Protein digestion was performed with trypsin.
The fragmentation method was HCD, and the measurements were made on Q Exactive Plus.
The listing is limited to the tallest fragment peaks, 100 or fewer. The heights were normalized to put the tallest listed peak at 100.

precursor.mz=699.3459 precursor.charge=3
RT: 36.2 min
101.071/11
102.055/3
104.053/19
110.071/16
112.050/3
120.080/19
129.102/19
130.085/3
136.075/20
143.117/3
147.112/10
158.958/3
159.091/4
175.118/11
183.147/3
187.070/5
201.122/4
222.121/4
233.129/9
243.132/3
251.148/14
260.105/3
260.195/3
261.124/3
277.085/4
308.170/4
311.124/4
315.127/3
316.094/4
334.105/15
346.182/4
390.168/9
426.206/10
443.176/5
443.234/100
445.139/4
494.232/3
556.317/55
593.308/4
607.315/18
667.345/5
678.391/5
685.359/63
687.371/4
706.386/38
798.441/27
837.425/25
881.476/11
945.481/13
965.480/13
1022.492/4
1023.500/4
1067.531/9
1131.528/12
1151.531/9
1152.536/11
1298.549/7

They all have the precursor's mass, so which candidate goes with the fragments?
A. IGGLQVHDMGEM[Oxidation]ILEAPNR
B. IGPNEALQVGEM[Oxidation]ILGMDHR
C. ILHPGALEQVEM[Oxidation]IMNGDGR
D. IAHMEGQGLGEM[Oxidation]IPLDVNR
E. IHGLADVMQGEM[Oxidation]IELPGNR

E, which is IHGLADVMQGEM[Oxidation]IELPGNR.

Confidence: 0.99
Peaks accounted for: imm Q at 101.07 | imm E at 102.06 | imm M at 104.05 | imm H at 110.07 | y1 at 175.12 | int(AD) at 187.07 | y4^2+ at 222.12 | int(M[Oxidation]I-CO) at 233.13 | int(IE) at 243.13 | b2 at 251.15 | int(MQ) at 260.11 | int(M[Oxidation]I) at 261.12 | int(EM[Oxidation]) at 277.09 | b3 at 308.17 | int(QGE) at 315.13 | int(GEM[Oxidation]-H2O) at 316.09 | int(GEM[Oxidation]) at 334.11 | y3 at 346.18 | int(EM[Oxidation]I) at 390.17 | y4-NH3 at 426.21 | y4 at 443.23 | y5 at 556.32 | b6 at 607.32 | y6-H2O at 667.35 | a7 at 678.39 | y6 at 685.36 | b7 at 706.39 | y7 at 798.44 | b8 at 837.43 | y8-CH4SO at 881.48 | y8 at 945.48 | b9 at 965.48 | b10 at 1022.49 | b10 13C at 1023.50 | y10 at 1131.53